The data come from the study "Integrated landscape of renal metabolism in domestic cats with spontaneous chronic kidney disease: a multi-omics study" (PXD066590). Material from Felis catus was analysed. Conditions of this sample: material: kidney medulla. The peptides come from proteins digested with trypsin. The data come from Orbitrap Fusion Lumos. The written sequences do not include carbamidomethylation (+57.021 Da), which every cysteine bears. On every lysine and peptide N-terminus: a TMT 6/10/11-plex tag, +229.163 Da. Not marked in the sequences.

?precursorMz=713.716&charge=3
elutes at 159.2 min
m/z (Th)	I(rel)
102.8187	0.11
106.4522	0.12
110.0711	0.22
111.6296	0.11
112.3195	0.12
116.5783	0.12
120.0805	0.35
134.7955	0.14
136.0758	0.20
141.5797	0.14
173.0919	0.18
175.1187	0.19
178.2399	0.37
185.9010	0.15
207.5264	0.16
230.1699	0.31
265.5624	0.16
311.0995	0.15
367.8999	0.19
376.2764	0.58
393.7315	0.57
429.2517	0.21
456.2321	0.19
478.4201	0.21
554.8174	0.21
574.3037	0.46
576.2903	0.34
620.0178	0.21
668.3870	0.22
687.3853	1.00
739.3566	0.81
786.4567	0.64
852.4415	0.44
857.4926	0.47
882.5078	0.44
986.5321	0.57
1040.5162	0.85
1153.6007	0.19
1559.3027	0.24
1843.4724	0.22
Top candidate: GASELVAELSTLYQCIR, probability 0.99
Cleavages seen: 10 of 16
Source protein: Negative elongation factor complex member C/D (NELFCD, A0ABI7WAB9)
Location: 414-430
Measured neutral mass: 2138.126 Da
Peak identities: 136.0758 -> immonium Y, 175.1187 -> y1, 230.1699 -> whole tag, 574.3037 -> b4, 576.2903 -> y4, 687.3853 -> b5, 739.3566 -> y5, 786.4567 -> b6, 852.4415 -> y6, 857.4926 -> b7, 986.5321 -> b8, 1040.5162 -> y8, 1153.6007 -> y9